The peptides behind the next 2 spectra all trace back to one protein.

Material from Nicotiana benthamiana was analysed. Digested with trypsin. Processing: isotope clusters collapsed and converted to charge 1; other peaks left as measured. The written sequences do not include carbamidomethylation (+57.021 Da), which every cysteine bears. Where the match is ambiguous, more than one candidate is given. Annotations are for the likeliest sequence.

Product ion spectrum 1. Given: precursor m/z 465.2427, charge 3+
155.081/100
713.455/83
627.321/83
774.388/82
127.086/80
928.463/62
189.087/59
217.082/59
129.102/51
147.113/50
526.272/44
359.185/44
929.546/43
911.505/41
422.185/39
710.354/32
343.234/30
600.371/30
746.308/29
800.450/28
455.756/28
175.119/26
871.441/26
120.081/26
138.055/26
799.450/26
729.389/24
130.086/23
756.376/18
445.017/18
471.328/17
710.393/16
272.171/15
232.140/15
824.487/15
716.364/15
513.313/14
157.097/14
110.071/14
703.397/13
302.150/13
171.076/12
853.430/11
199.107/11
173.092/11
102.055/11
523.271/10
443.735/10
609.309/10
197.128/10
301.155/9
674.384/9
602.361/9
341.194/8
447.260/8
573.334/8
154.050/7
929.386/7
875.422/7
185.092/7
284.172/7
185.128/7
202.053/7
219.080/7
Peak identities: 102.055 a(1); 110.071 immonium H; 120.081 immonium F; 129.102 y(1)-H2O; 130.086 y(1)-NH3; 147.113 y(1); 173.092 a(2); 284.172 y(2); 302.150 b(6)-NH3(2+); 341.194 y(3); 526.272 y(5); 609.309 y(6)-H2O; 627.321 y(6); 756.376 y(7)-H2O; 774.388 y(7); 853.430 y(8)-H2O; 871.441 y(8); 928.463 y(9)
Putative peptide: EAHKGPFTGQGHK (very likely)

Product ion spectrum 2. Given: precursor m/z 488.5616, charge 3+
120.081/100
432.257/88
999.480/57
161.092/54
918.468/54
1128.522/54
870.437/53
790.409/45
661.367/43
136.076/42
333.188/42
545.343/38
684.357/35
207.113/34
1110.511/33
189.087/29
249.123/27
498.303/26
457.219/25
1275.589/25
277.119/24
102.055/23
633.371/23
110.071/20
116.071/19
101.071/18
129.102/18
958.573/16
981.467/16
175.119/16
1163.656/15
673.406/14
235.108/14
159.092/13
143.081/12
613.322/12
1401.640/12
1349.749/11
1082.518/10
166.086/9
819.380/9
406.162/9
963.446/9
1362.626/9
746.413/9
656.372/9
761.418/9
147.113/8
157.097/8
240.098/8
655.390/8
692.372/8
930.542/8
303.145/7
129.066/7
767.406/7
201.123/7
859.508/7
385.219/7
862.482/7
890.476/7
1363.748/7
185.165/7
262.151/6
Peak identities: 102.055 immonium E; 110.071 immonium H; 120.081 immonium F; 159.092 immonium W; 161.092 a(2); 166.086 y(1); 189.087 b(2); 303.145 y(2); 406.162 int FEE; 457.219 y(4); 613.322 y(5); 684.357 y(6); 870.437 y(7); 981.467 y(8)-H2O; 999.480 y(8); 1110.511 y(9)-H2O; 1128.522 y(9); 1275.589 y(10); 1362.626 y(11)
Putative peptide: TSFEEWARPGHF (near certain)

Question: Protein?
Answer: Photosystem I P700 chlorophyll a apoprotein A1 (psaA, Q3C1H8, Nicotiana sylvestris).

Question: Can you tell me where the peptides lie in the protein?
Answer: TSFEEWARPGHF (21-32), EAHKGPFTGQGHK (324-336).

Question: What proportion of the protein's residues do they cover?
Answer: 3%, that is 25 of 750 residues.